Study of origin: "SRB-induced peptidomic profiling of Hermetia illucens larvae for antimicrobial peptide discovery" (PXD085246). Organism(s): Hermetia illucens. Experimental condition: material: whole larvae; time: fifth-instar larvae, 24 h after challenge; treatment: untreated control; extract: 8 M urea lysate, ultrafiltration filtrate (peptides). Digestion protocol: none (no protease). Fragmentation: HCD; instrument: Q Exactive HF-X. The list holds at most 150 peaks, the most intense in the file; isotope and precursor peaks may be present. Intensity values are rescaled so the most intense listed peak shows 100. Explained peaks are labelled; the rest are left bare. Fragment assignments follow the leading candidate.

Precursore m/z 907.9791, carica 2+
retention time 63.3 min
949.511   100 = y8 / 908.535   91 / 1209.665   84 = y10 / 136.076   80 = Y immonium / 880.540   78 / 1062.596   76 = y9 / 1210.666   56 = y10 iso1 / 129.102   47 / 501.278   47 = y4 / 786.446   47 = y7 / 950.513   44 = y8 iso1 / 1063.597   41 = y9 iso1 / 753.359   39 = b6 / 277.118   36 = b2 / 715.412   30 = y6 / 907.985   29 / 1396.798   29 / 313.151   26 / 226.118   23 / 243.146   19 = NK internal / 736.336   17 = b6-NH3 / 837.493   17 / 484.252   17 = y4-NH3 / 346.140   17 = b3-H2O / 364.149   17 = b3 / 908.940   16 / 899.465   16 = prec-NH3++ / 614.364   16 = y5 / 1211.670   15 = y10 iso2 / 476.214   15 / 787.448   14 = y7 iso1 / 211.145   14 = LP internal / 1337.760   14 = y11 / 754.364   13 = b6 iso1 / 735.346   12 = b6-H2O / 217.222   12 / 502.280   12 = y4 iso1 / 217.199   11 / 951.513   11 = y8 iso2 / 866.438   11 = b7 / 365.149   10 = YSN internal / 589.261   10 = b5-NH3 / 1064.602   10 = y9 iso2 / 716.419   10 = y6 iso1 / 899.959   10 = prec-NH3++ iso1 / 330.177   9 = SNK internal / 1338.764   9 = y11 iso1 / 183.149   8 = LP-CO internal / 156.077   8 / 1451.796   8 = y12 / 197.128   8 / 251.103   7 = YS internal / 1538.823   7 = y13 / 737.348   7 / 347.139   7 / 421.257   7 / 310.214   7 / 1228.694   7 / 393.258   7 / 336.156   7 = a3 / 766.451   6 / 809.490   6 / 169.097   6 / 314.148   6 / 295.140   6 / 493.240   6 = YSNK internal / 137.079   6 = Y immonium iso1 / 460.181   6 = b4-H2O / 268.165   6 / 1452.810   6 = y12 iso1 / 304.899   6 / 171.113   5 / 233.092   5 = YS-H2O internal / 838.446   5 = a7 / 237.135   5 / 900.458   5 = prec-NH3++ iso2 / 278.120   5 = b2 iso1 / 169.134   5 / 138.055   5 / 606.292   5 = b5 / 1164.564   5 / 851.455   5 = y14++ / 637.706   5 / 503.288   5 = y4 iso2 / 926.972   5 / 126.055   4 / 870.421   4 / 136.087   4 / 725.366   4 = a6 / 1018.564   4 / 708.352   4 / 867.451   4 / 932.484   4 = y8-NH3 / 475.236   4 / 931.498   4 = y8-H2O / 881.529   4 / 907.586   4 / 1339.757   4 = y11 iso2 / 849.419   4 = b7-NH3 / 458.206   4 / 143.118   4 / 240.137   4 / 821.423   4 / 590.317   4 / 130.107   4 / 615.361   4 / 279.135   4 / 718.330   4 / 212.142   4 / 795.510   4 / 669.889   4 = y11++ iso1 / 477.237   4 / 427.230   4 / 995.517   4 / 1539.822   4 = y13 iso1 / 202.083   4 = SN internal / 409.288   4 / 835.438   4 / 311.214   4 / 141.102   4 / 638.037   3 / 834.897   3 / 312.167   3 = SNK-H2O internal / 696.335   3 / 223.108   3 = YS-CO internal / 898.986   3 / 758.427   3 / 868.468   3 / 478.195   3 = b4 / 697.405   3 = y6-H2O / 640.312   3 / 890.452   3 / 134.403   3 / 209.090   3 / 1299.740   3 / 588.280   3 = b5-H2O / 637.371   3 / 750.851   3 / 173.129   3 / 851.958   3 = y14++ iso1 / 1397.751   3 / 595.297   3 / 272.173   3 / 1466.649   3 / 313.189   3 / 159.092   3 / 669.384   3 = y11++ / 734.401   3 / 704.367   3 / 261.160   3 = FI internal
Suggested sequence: [Acetyl]-AYSNKFIYATLPRTQ
Estimated probability: 99%
Modified residues: acetylation on the N-terminus
Theoretical neutral mass: 1813.9363 Da
Intensity explained: 62%
Bond coverage: 11 of 14
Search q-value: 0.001
Measured neutral mass: 1813.944 Da